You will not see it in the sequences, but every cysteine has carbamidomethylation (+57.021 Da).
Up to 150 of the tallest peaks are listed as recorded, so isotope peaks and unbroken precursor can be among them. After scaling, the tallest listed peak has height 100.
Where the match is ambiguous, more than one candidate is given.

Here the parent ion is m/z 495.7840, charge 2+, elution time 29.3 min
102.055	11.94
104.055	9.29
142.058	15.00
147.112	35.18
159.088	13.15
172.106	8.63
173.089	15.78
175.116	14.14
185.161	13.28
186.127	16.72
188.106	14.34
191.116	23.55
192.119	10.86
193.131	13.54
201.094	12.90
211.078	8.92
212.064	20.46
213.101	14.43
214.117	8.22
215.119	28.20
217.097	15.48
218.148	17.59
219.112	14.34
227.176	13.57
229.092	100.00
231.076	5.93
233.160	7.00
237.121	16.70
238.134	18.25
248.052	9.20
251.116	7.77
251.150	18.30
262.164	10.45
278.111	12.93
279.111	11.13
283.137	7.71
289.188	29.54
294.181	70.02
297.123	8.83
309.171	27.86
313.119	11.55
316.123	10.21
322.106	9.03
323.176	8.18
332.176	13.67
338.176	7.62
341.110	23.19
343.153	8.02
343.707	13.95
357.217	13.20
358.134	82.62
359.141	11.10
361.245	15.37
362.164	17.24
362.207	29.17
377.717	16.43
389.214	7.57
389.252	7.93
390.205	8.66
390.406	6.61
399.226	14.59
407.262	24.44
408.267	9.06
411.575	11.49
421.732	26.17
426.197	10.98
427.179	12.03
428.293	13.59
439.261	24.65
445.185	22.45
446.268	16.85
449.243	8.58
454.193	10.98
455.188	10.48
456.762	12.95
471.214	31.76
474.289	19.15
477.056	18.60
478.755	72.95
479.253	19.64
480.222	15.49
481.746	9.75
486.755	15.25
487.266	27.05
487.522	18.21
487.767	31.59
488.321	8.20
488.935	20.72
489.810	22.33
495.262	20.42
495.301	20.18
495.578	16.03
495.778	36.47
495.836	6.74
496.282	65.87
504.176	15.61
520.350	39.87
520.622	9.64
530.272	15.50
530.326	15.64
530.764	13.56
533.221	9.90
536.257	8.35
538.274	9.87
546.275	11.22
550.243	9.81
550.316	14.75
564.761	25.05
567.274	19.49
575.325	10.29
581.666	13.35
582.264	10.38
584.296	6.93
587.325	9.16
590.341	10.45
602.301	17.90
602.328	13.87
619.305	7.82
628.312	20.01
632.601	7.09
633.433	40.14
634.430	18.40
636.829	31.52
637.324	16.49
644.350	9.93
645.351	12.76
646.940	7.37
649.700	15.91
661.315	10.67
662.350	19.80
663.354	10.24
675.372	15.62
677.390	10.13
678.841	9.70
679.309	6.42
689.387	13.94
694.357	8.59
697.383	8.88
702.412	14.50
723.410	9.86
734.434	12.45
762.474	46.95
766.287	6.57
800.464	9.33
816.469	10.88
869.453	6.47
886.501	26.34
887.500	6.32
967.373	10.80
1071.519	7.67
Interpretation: NNEIILFK
Reliability: 99%
Not ruled out: none
Chemical formula: C46H75N11O13; Theoretical neutral mass: 989.5546 Da; Precursor error: -1.1 ppm; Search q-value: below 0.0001; From protein: Flavin-containing monooxygenase 3 (FMO3, P31513); Organism: Homo sapiens; Measured neutral mass: 989.553 Da
Peak assignments: [(102.055, "imm(E)"), (147.112, "y1"), (201.094, "a2"), (211.078, "b2-H2O"), (212.064, "b2-NH3"), (229.092, "b2"), (294.181, "y2"), (341.110, "b3-NH3"), (358.134, "b3"), (359.141, "b3 isotope"), (389.252, "y3-H2O"), (407.262, "y3"), (408.267, "y3 isotope"), (454.193, "b4-NH3"), (471.214, "b4"), (487.266, "prec-NH3++"), (487.767, "prec-NH3++ isotope"), (520.350, "y4"), (567.274, "b5-NH3"), (584.296, "b5"), (633.433, "y5"), (634.430, "y5 isotope"), (697.383, "b6"), (762.474, "y6")]

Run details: This one is from Homo sapiens. Recorded for this sample: strain: HepaRG; material: differentiated HepaRG cells. The protease here was trypsin. MS/MS acquired on 6550 iFunnel Q-TOF LC/MS.